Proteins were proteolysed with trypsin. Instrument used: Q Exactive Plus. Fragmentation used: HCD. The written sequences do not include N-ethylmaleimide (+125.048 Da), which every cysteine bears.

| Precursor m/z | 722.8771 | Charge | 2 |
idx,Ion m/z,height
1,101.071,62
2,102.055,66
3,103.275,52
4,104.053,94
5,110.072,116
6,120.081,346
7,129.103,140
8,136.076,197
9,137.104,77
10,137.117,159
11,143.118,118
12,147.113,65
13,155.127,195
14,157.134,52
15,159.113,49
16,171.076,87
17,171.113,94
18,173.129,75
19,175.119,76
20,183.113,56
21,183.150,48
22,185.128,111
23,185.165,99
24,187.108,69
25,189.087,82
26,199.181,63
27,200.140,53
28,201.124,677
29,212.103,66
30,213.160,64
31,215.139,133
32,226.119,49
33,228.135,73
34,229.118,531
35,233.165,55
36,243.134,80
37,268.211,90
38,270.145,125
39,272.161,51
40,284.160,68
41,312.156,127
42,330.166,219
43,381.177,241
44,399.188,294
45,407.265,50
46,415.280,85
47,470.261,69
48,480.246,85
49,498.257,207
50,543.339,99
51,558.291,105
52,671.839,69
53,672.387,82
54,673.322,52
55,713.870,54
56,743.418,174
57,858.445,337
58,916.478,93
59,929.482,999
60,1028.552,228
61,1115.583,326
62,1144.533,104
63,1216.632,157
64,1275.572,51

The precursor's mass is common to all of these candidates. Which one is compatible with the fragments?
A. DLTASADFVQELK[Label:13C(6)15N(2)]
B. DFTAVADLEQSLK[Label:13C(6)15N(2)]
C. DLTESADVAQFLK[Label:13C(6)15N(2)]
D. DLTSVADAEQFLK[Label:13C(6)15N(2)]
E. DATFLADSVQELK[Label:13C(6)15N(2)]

D
Totals of matched b and y ions: 7 for A, 2 for B, 9 for C, 14 for D and 2 for E.

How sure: 0.99
Peak labels:
* 101.071 = immonium Q
* 102.055 = immonium E
* 120.081 = immonium F
* 137.117 = y(1)-H2O
* 143.118 = internal VA-CO
* 155.127 = y(1)
* 159.113 = internal SV-CO
* 171.076 = internal TS-H2O
* 171.113 = internal VA
* 187.108 = internal SV
* 189.087 = internal TS
* 201.124 = a(2)
* 215.139 = internal LT
* 229.118 = b(2)
* 268.211 = y(2)
* 312.156 = b(3)-H2O
* 330.166 = b(3)
* 399.188 = b(4)-H2O
* 415.280 = y(3)
* 498.257 = b(5)-H2O
* 543.339 = y(4)
* 558.291 = y(10)²⁺
* 672.387 = y(5)
* 713.870 = p-H2O²⁺
* 743.418 = y(6)
* 858.445 = y(7)
* 929.482 = y(8)
* 1028.552 = y(9)
* 1115.583 = y(10)
* 1216.632 = y(11)